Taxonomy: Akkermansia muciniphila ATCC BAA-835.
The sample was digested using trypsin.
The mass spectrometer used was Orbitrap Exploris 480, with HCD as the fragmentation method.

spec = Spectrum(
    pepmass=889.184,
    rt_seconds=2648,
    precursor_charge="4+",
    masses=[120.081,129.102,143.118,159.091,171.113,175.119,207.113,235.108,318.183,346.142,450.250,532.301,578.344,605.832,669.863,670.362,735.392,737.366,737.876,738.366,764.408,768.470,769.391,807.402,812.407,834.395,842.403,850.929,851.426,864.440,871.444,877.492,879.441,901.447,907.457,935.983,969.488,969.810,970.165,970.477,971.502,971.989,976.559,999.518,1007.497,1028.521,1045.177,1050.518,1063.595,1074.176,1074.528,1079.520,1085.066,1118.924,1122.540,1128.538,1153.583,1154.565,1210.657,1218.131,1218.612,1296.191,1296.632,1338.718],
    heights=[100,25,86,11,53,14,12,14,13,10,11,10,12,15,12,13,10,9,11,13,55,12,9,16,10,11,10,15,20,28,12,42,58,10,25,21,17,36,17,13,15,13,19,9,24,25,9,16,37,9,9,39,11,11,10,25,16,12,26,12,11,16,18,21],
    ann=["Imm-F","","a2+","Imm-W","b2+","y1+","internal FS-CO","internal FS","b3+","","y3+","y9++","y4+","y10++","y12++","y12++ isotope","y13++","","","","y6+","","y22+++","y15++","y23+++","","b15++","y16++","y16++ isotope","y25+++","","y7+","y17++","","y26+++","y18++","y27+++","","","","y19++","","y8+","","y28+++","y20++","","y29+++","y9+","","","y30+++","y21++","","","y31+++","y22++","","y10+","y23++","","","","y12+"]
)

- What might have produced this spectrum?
  AVFSENWEGVEHLNALGSGSMGAFSVLGEKFQR 0.99